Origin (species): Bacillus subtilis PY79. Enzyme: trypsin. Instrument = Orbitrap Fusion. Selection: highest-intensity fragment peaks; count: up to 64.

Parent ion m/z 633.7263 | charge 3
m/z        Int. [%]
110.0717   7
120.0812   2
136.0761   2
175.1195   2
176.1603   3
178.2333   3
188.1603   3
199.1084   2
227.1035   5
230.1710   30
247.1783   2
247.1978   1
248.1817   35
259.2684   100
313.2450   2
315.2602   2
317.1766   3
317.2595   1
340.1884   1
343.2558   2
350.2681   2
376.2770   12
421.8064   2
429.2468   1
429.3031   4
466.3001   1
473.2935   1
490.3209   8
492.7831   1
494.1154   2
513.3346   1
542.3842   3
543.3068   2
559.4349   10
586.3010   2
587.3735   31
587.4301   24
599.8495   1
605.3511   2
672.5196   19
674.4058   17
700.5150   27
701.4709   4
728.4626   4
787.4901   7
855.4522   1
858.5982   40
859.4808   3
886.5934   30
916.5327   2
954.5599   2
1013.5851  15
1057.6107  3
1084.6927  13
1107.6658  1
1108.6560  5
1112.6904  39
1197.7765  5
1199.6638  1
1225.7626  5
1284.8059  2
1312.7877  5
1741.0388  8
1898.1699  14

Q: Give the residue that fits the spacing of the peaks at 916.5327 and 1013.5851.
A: Delta = 97.0524; match: proline (P) (residue mass 97.0528).

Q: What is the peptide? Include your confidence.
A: [+229.1629]-K[+229.1629]LWPEISPNK[+229.1629] (0.99)

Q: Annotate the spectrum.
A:
199.1084  internal PE-28
227.1035  internal PE
230.1710  cleaved tag
340.1884  internal PEI
376.2770  y1
473.2935  y2-17
490.3209  y2
559.4349  a1
587.3735  y3
587.4301  b1
672.5196  a2
674.4058  y4
700.5150  b2
787.4901  y5
858.5982  a3
886.5934  b3
916.5327  y6
1013.5851  y7
1084.6927  a5
1112.6904  b5
1199.6638  y8

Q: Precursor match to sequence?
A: By calculation the m/z is 633.7272, which means an error of -1.4 ppm.

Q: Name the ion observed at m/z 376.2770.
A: Peak at m/z 376.2770, assigned y1: the last residue (K), charge 1+.